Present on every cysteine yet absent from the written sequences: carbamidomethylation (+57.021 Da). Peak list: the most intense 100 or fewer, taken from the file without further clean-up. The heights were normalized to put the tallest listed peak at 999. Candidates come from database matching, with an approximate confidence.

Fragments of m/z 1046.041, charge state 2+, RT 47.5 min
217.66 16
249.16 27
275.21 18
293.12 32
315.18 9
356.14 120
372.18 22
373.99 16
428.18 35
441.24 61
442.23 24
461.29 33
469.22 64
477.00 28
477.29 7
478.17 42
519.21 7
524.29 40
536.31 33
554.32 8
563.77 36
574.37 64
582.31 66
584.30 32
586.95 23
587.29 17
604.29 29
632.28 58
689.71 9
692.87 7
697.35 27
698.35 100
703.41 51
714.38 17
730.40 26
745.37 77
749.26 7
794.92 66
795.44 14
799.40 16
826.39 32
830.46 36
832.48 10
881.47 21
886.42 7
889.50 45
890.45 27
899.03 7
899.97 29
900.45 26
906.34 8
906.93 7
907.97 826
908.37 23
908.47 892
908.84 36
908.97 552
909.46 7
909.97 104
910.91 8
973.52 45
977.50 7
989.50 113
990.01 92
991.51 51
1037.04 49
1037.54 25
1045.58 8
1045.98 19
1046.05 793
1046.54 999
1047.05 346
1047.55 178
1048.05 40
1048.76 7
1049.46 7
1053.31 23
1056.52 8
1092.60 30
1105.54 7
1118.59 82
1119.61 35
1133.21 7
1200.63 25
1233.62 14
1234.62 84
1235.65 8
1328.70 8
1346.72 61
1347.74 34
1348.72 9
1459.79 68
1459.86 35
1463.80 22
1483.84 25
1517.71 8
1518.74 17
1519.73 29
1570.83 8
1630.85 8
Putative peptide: LYPEEILDTQWELWKK
Match probability: 99%
Modifications: none; Chemical formula: C100H147N21O28; Calculated mass: 2090.0724 Da; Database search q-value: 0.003; Protein's organism: Ovis aries; Order taken from the database: P3-E4, T9-Q10
Peak assignments:
275.21,y_2
461.29,y_3
574.37,y_4
703.41,y_5
889.50,y_6
1118.59,y_8
1233.62,y_9
1346.72,y_10
1459.79,y_11
730.40,y_11++
794.92,y_12++
907.97,y_14++
989.50,y_15++
632.28,b_5
745.37,b_6
1517.71,b_12
1328.70,y_10-H2O
1570.83,y_12-H2O
1056.52,b_9-H2O
249.16,a_2
604.29,a_5
1037.04,parent-H2O++
1046.05,parent++
315.18,int(WK)
356.14,int(PEE)
372.18,int(EEI)
469.22,int(PEEI)
519.21,int(YPEE)
582.31,int(PEEIL)
908.47,y_14++ iso1
908.97,y_14++ iso2
990.01,y_15++ iso1
1037.54,parent-H2O++ iso1
1046.54,parent++ iso1
1047.05,parent++ iso2
1047.55,parent++ iso3
1347.74,y_10 iso1

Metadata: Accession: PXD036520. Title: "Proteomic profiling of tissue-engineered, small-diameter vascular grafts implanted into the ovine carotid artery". The sample under study is from Ovis aries. The protease used was trypsin. MS instrument: timsTOF Pro.